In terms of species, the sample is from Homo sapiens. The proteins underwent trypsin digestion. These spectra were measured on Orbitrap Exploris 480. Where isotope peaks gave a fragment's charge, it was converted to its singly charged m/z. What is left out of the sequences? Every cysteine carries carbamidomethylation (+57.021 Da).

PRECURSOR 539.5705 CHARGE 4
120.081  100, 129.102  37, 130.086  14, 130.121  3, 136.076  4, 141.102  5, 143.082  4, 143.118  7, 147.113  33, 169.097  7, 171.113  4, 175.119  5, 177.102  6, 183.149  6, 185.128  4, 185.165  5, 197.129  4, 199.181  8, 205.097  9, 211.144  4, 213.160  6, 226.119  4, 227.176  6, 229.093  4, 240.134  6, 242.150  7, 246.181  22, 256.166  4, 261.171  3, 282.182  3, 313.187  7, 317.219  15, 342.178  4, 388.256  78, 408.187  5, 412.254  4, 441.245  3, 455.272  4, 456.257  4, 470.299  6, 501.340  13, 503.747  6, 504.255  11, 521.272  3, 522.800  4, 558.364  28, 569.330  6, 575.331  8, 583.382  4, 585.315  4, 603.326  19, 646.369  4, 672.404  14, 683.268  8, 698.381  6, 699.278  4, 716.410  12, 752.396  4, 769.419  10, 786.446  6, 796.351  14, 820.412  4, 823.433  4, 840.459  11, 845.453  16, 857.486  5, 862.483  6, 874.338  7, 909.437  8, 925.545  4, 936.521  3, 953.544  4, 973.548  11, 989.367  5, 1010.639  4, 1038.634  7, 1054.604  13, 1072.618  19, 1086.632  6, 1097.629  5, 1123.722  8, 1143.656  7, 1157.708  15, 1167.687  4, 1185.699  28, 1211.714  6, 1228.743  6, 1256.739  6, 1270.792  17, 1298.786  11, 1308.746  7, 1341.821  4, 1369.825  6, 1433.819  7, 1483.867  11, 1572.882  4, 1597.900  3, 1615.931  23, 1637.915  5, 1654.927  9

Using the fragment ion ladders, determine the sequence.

The neutral mass of the precursor (m/z 539.5705, 4+) is 2154.253 Da.

The y-ion series, read from the C-terminus, with a start of 19.018 (water plus a proton):
y1 147.113: +128.095 = K
y2 246.181: +99.068 = V
y3 317.219: +71.038 = A
y4 388.256: +71.037 = A
y5 501.340: +113.084 = L/I
y6 558.364: +57.024 = G
y7 672.404: +114.040 = N
y8 786.446: +114.042 = N
y9 857.486: +71.040 = A
From the end of the y ladder to the whole peptide (MH+): 1297.77 = a stretch of undetermined residues

b ladder as read from the N-terminus, with a proton (1.007) as the base:
b2 205.097: +204.090 = a gap that fits F + G (order open)
b? 504.255: +299.158 = a gap that fits L/I + W (order open)
b? 603.326: +99.071 = V
b? 716.410: +113.084 = L/I
b? 845.453: +129.043 = E
b? 973.548: +128.095 = K
b? 1072.618: +99.070 = V
b? 1185.699: +113.081 = L/I
b? 1298.786: +113.087 = L/I
b? 1369.825: +71.039 = A
b? 1483.867: +114.042 = N
b? 1597.900: +114.033 = N
b? 1654.927: +57.027 = G

These singly charged ions give only part of the sequence: <gap 204.090><gap 299.158>VLEKVLLANNGLAAVK. Each L may be isoleucine.

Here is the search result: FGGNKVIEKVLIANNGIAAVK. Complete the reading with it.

204.090: FG, 204.090 by calculation
299.158: GNK, 299.159 by calculation
Calculated mass 2154.252 Da; observed 2154.253 Da.

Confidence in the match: firm, 99%
Peak annotations: 147.113 y1, 246.181 y2, 317.219 y3, 388.256 y4, 501.340 y5, 558.364 y6, 672.404 y7, 786.446 y8, 857.486 y9, 205.097 b2, 504.255 b5, 603.326 b6, 716.410 b7, 845.453 b8, 973.548 b9, 1072.618 b10, 1185.699 b11, 1298.786 b12, 1369.825 b13, 1483.867 b14, 1597.900 b15, 1654.927 b16, 129.102 y1-H2O, 130.086 y1-NH3, 769.419 y8-NH3, 840.459 y9-NH3, 953.544 y10-NH3, 585.315 b6-H2O, 1054.604 b10-H2O, 1167.687 b11-H2O, 1637.915 b16-NH3, 177.102 a2, 575.331 a6, 1157.708 a11, 1270.792 a12, 1341.821 a13, 143.082 AA internal, 143.118 GI-CO internal, 171.113 GI internal, 185.128 IA internal, 185.165 VI-CO internal, 199.181 LI-CO internal, 213.160 VI internal, 227.176 LI internal, 229.093 NN internal, 242.150 GIA internal, 256.166 IAA internal, 313.187 GIAA internal, 412.254 LIAN internal, 470.299 KVIE internal, 120.081 F immonium